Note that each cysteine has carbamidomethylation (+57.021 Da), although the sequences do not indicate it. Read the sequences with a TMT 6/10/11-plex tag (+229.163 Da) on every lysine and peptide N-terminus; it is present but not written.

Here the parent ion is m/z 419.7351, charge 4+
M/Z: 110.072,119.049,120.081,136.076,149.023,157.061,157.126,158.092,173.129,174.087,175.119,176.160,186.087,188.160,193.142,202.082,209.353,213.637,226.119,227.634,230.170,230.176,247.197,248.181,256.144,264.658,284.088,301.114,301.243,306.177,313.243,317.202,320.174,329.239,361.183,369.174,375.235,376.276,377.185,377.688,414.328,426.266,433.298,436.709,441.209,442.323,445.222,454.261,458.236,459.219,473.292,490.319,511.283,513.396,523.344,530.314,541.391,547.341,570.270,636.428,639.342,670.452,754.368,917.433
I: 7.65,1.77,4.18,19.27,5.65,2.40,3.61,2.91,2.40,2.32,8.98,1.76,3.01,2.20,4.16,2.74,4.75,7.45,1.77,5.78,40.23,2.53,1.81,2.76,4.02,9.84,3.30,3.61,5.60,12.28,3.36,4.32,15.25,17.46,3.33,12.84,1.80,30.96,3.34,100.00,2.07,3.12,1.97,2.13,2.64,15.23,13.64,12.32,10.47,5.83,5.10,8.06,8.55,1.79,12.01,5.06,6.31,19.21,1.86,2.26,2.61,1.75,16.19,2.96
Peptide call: SHGQDYLVGNK (99%)
Calculated mass: 1674.9095 Da
Backbone bonds with an ion: 9 of 10
What each peak is: imm H 110.07, imm Y 136.08, int(GQ-CO) 158.09, int(GQ) 186.09, b2++ 227.63, intact tag 230.17, b3++ 256.14, int(GQD) 301.11, b1 317.20, b4++ 320.17, b5-NH3++ 369.17, y1 376.28, b5++ 377.69, a2 426.27, b2 454.26, b6++ 459.22, y2-NH3 473.29, y2 490.32, b3 511.28, y3-NH3 530.31, y3 547.34, b4 639.34, b5 754.37, b6 917.43

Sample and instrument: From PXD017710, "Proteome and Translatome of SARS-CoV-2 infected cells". Taxonomy: Homo sapiens. Sample conditions: run type: fraction series; material: cells; fraction: 4. Digested with trypsin. Acquisition details: instrument Q Exactive HF, fragmentation HCD.